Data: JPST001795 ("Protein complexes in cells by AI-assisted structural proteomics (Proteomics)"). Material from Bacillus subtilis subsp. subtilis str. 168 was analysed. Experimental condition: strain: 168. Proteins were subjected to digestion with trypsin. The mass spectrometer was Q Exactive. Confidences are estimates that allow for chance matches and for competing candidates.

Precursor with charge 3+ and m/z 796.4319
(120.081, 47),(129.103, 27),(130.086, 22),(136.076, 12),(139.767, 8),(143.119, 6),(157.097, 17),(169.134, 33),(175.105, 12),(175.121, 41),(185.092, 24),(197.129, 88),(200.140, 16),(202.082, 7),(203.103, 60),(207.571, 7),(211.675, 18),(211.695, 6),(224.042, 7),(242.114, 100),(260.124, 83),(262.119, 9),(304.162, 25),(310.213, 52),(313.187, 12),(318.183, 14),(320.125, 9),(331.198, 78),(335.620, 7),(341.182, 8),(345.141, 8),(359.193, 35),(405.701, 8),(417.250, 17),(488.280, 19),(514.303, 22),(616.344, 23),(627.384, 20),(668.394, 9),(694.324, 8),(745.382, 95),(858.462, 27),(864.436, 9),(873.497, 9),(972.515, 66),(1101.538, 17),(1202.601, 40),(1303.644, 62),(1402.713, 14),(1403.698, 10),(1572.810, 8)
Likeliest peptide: TTGVPVIFGIVTTENIEQAIER
Confidence: very strong
Modifications: none
Elemental formula: C106H175N27O35
Theoretical neutral mass: 2386.2744 Da
Species: Bacillus subtilis
Peak assignments: 175.121 (y1); 304.162 (y2); 417.250 (y3); 488.280 (y4); 616.344 (y5); 745.382 (y6); 858.462 (y7); 972.515 (y8); 1101.538 (y9); 1202.601 (y10); 1303.644 (y11); 1402.713 (y12); 1572.810 (y14); 203.103 (b2); 260.124 (b3); 359.193 (b4); 668.394 (b7); 185.092 (b2-18); 242.114 (b3-18); 341.182 (b4-18); 175.105 (a2); 331.198 (a4); 129.103 (int(GV-28)); 157.097 (int(GV)); 169.134 (int(VP-28)); 197.129 (int(VP)); 310.213 (int(PVI)); 313.187 (int(QAI)); 318.183 (int(IFG)); 345.141 (int(TEN)); 514.303 (int(PVIFG)); 627.384 (int(PVIFGI)); 120.081 (imm(F))